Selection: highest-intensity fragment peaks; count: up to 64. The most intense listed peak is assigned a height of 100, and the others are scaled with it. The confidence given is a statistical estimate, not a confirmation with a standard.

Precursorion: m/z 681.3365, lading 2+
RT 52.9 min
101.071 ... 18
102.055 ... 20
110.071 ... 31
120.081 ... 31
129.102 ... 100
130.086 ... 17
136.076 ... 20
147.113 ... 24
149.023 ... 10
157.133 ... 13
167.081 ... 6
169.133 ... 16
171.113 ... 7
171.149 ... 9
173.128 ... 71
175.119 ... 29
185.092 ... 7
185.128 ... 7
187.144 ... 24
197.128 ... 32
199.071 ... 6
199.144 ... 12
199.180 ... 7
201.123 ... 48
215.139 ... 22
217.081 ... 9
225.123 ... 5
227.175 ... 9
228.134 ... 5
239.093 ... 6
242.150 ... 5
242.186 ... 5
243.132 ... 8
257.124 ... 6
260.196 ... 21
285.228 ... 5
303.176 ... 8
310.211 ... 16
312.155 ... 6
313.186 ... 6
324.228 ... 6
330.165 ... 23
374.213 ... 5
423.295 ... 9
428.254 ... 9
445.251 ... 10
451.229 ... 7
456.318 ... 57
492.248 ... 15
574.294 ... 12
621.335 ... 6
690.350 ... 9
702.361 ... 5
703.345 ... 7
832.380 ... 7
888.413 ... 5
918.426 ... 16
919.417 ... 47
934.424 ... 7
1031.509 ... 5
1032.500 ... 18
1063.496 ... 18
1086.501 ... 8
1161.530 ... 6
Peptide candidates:
1. SLEISEQEAAQR via the M+1 peak - good, 90%
PTMs: none; Formula: C55H93N17O23; Calculated monoisotopic mass: 1359.6630 Da; Explained intensity: 27%; Bond coverage: 8 of 11; Precursor neutral mass: 1360.658 Da (M+1 peak); Residues the ladder does not order: S1-L2, S5-Q7
Interpreted peaks: Imm-Q 101.071; Imm-E 102.055; a2 173.128; y1 175.119; b2 201.123; y2 303.176; b3-H2O 312.155; b3 330.165; y3 374.213; y4 445.251; y5 574.294; y8 918.426; y9 1031.509

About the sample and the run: Material from Schistosoma mansoni was analysed. The sample: material: male posterior third (back end); time: adult, 45 days after mouse infection; sex: male. The peptides result from digestion with trypsin.